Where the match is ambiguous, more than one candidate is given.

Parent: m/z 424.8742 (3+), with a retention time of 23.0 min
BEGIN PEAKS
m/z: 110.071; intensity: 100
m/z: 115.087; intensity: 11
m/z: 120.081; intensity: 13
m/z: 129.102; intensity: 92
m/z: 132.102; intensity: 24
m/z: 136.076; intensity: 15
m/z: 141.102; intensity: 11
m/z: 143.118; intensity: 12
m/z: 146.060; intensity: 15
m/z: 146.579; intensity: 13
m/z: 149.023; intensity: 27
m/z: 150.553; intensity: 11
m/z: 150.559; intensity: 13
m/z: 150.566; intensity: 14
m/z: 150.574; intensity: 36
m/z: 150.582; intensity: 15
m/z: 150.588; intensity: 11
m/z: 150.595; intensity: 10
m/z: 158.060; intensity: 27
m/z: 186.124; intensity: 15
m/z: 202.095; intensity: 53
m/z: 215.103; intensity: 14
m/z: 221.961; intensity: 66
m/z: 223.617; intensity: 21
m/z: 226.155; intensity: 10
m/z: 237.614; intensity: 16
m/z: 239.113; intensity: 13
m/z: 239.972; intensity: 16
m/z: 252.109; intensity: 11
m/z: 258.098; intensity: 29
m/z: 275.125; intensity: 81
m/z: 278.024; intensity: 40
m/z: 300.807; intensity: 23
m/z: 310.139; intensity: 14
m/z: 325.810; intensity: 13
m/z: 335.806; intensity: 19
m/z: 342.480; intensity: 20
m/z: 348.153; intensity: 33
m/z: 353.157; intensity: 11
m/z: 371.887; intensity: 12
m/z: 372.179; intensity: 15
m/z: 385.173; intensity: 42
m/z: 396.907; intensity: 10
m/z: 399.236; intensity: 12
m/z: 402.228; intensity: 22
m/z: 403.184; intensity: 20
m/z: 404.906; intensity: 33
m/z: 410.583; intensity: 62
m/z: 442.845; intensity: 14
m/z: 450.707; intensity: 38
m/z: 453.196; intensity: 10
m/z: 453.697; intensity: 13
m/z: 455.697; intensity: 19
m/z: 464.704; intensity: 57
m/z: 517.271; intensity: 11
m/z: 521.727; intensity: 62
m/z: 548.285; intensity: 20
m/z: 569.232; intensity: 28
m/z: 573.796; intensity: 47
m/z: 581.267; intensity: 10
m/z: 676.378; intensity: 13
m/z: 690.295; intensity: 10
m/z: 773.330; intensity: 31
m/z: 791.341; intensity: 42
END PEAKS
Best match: HHQASETHNVI - 99%
Modified residues: none | From protein: Zinc transporter ZIP9 (SLC39A9, Q9NUM3) | Protein positions: 71-81 | Taxon: Homo sapiens | Neutral mass: 1271.601 Da
Peak identities: 110.071 (immonium H), 132.102 (y1), 202.095 (b3^2), 237.614 (b4^2), 275.125 (b2), 353.157 (internal THN), 385.173 (b3-H2O), 403.184 (b3), 455.697 (b8-H2O^2), 464.704 (b8^2), 521.727 (b9^2), 690.295 (b6), 773.330 (b7-H2O), 791.341 (b7)

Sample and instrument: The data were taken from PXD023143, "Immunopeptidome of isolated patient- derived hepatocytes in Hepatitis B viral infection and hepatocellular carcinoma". organism=Homo sapiens. Recorded for this sample: extract: HLA-I bound peptides (immunoprecipitation). Protease: none. Data were collected with HCD fragmentation on Orbitrap Fusion Lumos.